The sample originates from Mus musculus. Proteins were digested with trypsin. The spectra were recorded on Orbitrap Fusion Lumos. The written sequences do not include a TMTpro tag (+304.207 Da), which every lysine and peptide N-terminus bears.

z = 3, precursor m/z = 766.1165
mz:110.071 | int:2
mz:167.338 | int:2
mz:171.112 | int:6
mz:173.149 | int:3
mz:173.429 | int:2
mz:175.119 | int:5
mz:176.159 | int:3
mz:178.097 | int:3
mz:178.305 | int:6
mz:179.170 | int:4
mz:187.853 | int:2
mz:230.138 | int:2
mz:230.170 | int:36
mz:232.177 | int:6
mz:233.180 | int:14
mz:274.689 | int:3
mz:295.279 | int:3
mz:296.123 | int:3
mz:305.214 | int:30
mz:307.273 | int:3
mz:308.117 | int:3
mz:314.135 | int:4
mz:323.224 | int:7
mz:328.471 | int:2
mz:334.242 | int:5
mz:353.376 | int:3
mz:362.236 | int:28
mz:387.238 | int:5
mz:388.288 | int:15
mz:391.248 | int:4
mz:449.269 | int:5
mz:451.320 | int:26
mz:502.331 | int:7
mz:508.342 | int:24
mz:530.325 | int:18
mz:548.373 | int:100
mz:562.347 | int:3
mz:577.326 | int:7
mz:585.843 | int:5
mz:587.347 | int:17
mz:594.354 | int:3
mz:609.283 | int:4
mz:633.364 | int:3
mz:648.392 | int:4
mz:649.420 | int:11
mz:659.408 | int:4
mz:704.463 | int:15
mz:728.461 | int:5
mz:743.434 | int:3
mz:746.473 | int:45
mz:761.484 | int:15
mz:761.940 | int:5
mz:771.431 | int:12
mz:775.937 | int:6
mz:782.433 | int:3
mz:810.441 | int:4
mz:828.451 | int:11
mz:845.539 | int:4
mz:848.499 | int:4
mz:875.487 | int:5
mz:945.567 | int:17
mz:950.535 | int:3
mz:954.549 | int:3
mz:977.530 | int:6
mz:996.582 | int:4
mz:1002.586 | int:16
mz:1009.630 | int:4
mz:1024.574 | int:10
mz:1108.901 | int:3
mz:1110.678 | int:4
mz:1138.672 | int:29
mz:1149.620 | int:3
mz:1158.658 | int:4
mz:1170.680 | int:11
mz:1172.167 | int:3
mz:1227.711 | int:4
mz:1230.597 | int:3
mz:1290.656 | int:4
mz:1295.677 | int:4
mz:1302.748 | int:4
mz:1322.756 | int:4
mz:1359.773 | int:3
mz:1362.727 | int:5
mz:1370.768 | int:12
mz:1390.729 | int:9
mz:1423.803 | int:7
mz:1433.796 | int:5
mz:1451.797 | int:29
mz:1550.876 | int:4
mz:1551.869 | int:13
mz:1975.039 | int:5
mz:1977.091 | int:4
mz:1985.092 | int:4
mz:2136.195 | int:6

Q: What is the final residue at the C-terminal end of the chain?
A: K, lysine.

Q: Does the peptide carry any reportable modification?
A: No modification to report.

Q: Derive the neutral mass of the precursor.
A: 2295.328 Da = 3 × (m/z − 1.00728).

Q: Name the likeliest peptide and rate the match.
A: GSQKEPSEVPTPK [99%]

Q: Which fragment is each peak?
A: 451.320 (y1+); 548.373 (y2+); 274.689 (y2++); 649.420 (y3+); 746.473 (y4+); 845.539 (y5+); 1158.658 (y8+); 362.236 (b1+); 449.269 (b2+); 577.326 (b3+); 1009.630 (b4+); 1138.672 (b5+); 1322.756 (b7+); 1451.797 (b8+); 1550.876 (b9+); 775.937 (b9++); 728.461 (y4-H2O+); 1433.796 (b8-H2O+); 334.242 (a1+); 1110.678 (a5+); 1423.803 (a8+); 296.123 (int. EPS-H2O); 314.135 (int. EPS); 659.408 (int. KEP); 305.214 (intact tag)

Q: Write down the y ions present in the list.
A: y1, y2, y3, y4, y5 and y8.

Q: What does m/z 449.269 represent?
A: The ion observed at m/z 449.269 is b2+. It represents the first 2 residues (GS), charge 1+.

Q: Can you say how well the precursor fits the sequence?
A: That is an error of +0.9 ppm, since the calculated m/z is 766.1158.

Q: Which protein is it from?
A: High mobility group protein HMG-I/HMG-Y (Hmga1, P17095), residues 43 to 55.